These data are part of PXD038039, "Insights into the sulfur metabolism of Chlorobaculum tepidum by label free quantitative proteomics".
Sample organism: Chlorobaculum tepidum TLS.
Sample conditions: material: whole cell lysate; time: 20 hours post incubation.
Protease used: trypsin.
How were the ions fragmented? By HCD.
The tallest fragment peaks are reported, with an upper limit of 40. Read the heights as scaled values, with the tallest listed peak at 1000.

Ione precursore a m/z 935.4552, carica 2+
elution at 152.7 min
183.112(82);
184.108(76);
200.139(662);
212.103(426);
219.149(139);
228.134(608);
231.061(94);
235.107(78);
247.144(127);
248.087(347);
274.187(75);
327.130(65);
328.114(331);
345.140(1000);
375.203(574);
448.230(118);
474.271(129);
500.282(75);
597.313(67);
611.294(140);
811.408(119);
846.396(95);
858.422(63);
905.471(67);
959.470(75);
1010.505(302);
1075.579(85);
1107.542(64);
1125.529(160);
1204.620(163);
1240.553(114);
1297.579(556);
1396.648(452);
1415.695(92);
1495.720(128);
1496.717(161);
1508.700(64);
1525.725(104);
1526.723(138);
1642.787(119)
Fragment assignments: 448.23 -> y3, 611.29 -> y4, 811.41 -> y6, 1010.51 -> y8, 1125.53 -> y9, 1240.55 -> y10, 1297.58 -> y11, 1396.65 -> y12, 1495.72 -> y13, 1642.79 -> y14, 228.13 -> b2, 375.20 -> b3, 474.27 -> b4, 200.14 -> a2, 219.15 -> FV-CO internal, 231.06 -> DD internal, 247.14 -> FV internal, 1496.72 -> y13 iso1
Top hit: NIFVVGDDAQSIYSWR (high)
Mods: none; Bond coverage: 10 of 15; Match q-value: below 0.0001; Source protein: DNA 3'-5' helicase (uvrD, Q8KFI3); Observed mass: 1868.896 Da
Apparently also in the isolation window: KPQGWNFTFSFGQPND/2 at m/z 935.43, with 248.09 -> y2, 345.14 -> y3, 597.31 -> b5, 858.42 -> b7, 959.47 -> b8, 1525.73 -> b13